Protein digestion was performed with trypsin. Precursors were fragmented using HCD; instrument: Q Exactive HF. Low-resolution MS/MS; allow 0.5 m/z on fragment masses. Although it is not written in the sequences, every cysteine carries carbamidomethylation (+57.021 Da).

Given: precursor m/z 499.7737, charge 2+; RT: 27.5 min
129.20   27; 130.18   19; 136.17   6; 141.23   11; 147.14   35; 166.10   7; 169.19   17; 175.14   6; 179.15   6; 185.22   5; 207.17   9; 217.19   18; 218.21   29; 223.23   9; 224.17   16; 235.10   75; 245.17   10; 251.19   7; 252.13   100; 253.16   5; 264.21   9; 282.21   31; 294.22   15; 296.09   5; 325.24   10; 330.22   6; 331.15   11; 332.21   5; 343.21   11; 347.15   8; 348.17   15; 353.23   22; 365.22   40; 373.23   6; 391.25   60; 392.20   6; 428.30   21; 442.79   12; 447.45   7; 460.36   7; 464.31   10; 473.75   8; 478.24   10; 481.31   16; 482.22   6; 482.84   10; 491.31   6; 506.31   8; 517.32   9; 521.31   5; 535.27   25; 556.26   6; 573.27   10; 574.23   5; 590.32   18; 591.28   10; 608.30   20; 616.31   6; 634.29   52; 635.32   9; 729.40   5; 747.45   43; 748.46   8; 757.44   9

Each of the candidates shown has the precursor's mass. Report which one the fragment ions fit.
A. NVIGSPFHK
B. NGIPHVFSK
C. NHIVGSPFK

NHIVGSPFK, listed as C. Matched b and y ions by option: 3 for A, 2 for B and 14 for C.

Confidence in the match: firm
Assigned peaks: b2 = 252.13; b2-NH3 = 235.10; y3 = 391.25; y6 = 634.29; y7 = 747.45; b3 = 365.22; y1 = 147.14; y1-H2O = 129.20; y5 = 535.27; b6 = 608.30; b6-H2O = 590.32; a2 = 224.17; y2 = 294.22; b3-NH3 = 348.17; y8(2+) = 442.79; y4 = 478.24; b4 = 464.31; y6+i = 635.32; y5-H2O = 517.32; y7+i = 748.46; b3-H2O = 347.15; y4-H2O = 460.36; y3-H2O = 373.23; y6-H2O = 616.31; y3+i = 392.20; b5 = 521.31; y7-H2O = 729.40